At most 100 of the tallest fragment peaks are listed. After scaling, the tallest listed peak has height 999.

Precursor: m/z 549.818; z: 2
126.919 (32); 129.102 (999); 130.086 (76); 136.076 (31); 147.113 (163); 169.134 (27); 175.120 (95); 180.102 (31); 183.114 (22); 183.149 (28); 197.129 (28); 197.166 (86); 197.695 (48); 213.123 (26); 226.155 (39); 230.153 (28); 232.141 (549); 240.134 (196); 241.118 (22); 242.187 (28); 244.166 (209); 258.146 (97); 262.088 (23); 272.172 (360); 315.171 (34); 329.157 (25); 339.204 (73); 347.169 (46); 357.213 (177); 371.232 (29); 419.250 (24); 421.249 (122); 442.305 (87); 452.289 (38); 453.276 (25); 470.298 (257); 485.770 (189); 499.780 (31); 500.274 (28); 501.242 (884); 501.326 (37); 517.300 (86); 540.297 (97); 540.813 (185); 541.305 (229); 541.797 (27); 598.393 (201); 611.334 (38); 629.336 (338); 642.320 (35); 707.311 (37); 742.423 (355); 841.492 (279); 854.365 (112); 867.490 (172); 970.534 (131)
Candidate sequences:
1. KEVIKPGN(+0.98)GR [very strong, 99%]
Share of listed intensity explained: 64%
Bonds covered: 8 of 9
Neutral mass: 1097.621 Da
Order not fixed by the main ion series: P6-G7
Peak labels:
175.12 y_1
232.14 y_2
347.17 y_3
501.24 y_5
629.34 y_6
315.17 y_6++
742.42 y_7
841.49 y_8
421.25 y_8++
970.53 y_9
485.77 y_9++
258.15 b_2
357.21 b_3
470.30 b_4
598.39 b_5
867.49 b_8
329.16 y_3-H2O
240.13 b_2-H2O
241.12 b_2-NH3
339.20 b_3-H2O
452.29 b_4-H2O
453.28 b_4-NH3
230.15 a_2
442.31 a_4
540.81 prec-H2O++
541.31 prec-NH3++
226.16 int KP
242.19 int IK

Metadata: The digest was prepared with trypsin. The data were collected using HCD fragmentation.